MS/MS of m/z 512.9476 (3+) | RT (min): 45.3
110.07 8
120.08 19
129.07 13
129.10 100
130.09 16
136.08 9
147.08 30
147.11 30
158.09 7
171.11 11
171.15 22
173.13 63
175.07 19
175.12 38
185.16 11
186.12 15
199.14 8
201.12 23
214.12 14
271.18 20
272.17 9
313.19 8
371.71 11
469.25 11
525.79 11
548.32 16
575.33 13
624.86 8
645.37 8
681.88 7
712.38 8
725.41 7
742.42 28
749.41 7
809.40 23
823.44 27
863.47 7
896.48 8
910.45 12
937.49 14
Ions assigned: 147.11 (y1), 809.40 (y7), 937.49 (y8), 469.25 (y8^2), 525.79 (y9^2), 575.33 (y10^2), 624.86 (y11^2), 681.88 (y12^2), 175.07 (b2), 129.10 (y1-H2O), 130.09 (y1-NH3), 147.08 (a2), 313.19 (NVV internal), 120.08 (F immonium)
Ranking:
- SSNVVIKGDFETIK, probability 99%
Modifications: none; Mass error: +0.9 ppm; Bonds covered: 7 of 13; Source protein: Lymphokine-activated killer T-cell-originated protein kinase (PBK, Q96KB5); Position in protein: 170-183; Order taken from the database: G8-I13

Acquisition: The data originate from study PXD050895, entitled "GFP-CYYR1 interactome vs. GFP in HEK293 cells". Biological source: Homo sapiens. Conditions of this sample: strain: HEK293; material: cell lysate; extract: GFP-Trap affinity pull-down. Cleavage enzyme: trypsin. Acquired on Q Exactive HF-X with HCD.